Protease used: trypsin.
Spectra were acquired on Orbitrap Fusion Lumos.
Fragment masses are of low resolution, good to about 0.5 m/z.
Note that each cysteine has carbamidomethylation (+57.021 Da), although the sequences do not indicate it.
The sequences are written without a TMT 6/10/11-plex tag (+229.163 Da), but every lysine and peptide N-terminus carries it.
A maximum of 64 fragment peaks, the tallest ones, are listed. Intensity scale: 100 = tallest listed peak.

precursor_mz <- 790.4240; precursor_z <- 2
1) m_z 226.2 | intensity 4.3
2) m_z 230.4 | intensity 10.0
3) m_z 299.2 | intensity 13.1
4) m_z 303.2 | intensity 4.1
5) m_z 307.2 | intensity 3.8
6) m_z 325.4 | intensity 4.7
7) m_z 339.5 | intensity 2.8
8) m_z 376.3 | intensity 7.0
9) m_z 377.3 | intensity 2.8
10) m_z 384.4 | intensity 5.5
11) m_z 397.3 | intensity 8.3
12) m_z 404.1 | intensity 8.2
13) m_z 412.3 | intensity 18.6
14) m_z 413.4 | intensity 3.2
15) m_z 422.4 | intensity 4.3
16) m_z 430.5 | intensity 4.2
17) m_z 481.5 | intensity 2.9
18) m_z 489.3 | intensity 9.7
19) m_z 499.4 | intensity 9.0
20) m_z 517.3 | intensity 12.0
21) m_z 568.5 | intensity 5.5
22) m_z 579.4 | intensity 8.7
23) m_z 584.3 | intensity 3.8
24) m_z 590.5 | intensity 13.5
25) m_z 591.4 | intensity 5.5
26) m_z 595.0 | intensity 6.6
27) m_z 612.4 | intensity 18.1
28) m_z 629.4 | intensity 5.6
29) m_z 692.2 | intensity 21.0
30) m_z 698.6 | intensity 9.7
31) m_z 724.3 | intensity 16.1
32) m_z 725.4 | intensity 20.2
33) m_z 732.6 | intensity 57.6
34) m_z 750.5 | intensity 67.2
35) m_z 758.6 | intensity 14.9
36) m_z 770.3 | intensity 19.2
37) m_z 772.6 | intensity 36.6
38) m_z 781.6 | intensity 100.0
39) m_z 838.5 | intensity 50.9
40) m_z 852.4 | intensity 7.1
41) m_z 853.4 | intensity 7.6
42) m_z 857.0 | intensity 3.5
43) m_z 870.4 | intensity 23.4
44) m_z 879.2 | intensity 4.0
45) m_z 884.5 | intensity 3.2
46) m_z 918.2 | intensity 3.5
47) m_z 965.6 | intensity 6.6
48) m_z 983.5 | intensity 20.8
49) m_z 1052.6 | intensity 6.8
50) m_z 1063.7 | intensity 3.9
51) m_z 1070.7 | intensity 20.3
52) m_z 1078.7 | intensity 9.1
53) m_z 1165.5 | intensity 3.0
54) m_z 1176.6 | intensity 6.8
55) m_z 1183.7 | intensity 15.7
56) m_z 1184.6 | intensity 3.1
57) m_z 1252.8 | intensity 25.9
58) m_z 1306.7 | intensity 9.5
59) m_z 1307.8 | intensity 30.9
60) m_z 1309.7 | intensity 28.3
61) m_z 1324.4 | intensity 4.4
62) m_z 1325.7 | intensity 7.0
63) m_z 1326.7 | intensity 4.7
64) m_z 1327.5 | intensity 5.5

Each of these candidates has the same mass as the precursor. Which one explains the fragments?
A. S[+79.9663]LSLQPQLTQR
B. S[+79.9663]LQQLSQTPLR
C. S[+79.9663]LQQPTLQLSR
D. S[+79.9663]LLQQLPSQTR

Choice A, S[+79.9663]LSLQPQLTQR.

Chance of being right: 0.99
Fragment assignments: y2 at 303.2; b1 at 397.3; y3 at 404.1; b2-H3PO4 at 412.3; b2-H3PO4 isotope at 413.4; b3-H3PO4 or y4-H2O at 499.4; y4 at 517.3; b3-H2O at 579.4; b4-H3PO4 at 612.4; y6-NH3 at 725.4; p-H2O 2+ at 781.6; b5 at 838.5; y7-H2O at 852.4; y7-NH3 at 853.4; y7 at 870.4; y8 at 983.5; y9-H2O at 1052.6; y9 at 1070.7; b8-H3PO4 at 1078.7; b8 at 1176.6; y10 at 1183.7; y10 isotope at 1184.6; b10-H3PO4 at 1307.8